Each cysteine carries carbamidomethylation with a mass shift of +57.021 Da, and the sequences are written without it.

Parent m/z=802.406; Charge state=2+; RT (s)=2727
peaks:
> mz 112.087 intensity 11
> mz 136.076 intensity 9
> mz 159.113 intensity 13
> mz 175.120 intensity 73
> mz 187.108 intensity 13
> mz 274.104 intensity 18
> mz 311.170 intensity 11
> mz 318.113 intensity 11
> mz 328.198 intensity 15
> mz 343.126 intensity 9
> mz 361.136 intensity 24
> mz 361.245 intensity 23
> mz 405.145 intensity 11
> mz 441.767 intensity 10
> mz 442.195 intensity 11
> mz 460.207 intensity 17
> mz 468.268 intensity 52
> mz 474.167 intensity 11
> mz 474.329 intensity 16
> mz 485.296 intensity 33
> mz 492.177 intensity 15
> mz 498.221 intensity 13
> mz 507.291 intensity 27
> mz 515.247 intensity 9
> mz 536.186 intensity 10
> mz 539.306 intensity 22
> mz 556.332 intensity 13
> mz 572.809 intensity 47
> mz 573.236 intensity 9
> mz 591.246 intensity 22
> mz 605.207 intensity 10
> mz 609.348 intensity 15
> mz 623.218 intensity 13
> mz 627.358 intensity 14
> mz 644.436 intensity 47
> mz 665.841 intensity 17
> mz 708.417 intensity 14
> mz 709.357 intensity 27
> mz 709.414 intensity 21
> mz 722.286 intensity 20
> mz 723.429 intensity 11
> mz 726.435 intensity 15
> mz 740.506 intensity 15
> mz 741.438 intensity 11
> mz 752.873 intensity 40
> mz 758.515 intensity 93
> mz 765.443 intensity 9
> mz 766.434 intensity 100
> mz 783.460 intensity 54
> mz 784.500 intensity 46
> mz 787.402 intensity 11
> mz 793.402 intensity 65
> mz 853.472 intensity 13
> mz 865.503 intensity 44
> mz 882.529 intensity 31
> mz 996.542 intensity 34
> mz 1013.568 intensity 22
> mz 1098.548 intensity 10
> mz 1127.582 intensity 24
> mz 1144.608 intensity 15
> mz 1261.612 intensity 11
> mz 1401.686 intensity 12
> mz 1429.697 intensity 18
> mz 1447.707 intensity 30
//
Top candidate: VSSGEMMVGGLAPGRR
Certainty: firm
Mods: none
Formula: C65H114N22O21S2
Monoisotopic mass: 1602.7970 Da
Share of listed intensity explained: 65%
Order not shown by the fragments: G4-E5, G10-L11, P13-R15
Peak identities: 112.09 Imm-R-NH3, 159.11 a2, 175.12 y1, 187.11 b2, 274.10 internal SGE, 318.11 internal GEM, 361.14 internal SSGE, 405.15 internal SGEM, 441.77 y9(2+), 442.20 b5-H2O, 460.21 b5, 468.27 y4-NH3, 485.30 y4, 507.29 y10(2+), 539.31 y5-NH3, 556.33 y5, 572.81 y11(2+), 573.24 b6-H2O, 591.25 b6, 665.84 y13(2+), 709.36 y14(2+), 709.41 y7-NH3, 722.29 b7, 726.44 y7, 752.87 y15(2+), 766.43 y8-NH3, 783.46 y8, 793.40 precursor-H2O(2+), 865.50 y9-NH3, 882.53 y9, 996.54 y10-NH3, 1013.57 y10, 1127.58 y11-NH3, 1144.61 y11, 1429.70 b15

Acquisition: Sample: Homo sapiens. Sample details: clinical group: histologically normal; time: adult; material: spinal cord; extract: SDS-PAGE gel protein fractionation; method: gel fractionation, LTQ Orbitrap Elite; fraction: 15. Ion dissociation was performed by HCD.